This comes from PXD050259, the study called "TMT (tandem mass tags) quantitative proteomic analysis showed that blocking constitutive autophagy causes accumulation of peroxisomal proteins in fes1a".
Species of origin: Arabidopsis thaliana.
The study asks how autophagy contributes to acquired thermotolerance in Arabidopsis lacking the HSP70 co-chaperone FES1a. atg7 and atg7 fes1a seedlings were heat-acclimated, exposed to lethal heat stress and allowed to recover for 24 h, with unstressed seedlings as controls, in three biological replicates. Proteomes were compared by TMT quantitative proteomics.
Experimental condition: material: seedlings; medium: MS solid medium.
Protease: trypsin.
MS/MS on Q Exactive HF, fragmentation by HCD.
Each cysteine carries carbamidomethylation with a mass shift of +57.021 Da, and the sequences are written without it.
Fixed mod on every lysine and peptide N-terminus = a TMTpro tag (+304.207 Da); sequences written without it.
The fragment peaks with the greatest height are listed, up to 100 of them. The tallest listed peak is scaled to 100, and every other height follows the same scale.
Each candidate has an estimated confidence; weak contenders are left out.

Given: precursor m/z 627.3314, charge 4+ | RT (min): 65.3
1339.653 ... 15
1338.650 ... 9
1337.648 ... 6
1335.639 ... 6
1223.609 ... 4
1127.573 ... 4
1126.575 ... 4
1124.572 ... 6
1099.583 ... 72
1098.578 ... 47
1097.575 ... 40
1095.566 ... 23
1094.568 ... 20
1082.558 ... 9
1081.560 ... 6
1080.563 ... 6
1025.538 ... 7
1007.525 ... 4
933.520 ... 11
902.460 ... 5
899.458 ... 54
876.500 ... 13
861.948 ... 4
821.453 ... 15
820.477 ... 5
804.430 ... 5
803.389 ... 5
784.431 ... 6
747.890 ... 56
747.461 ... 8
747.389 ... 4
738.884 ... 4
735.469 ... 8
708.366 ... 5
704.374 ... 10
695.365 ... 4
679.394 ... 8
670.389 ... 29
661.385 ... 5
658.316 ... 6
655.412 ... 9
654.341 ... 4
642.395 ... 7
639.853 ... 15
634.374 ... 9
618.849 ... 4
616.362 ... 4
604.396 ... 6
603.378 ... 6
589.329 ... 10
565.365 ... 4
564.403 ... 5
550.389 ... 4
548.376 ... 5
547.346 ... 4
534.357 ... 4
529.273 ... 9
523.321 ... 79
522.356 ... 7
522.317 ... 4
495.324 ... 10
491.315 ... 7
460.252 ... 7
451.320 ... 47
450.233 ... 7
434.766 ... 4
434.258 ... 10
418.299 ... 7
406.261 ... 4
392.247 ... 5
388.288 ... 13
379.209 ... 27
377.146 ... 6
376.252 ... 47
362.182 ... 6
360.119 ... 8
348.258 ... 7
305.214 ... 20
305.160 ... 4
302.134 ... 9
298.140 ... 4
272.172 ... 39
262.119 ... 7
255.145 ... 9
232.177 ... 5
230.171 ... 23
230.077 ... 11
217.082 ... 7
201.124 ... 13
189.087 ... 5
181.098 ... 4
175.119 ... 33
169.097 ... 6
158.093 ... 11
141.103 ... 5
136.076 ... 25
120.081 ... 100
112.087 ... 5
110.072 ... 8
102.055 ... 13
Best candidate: AFFNDISETSKEQEPR - very high
Modified residues: only the fixed ones
Cleavages seen: 13 of 15
Neutral mass: 2505.296 Da
Peak labels:
102.055  E immonium
112.087  R-NH3 immonium
120.081  F immonium
158.093  y1-NH3
175.119  y1
189.087  internal TS
201.124  internal IS
217.082  internal SE
230.077  internal ND
255.145  y2-NH3
262.119  internal FN
272.172  y2
305.214  whole tag
348.258  a1
376.252  b1
377.146  internal FND
495.324  a2
523.321  b2
529.273  y4
589.329  y7^2
639.853  y8^2
642.395  a3
658.316  y5
670.389  b3
695.365  y9-H2O^2
704.374  y9^2
738.884  y10-H2O^2
747.890  y10^2
784.431  b4
804.430  y11^2
861.948  y12^2
899.458  b5
1081.560  b7-H2O
1082.558  b7-NH3
1099.583  b7
Probable second peptide in the scan: SISSPTVVEVDLGDR [z=3] - y4 460.252, b4 679.394, y7 803.389, y8 902.460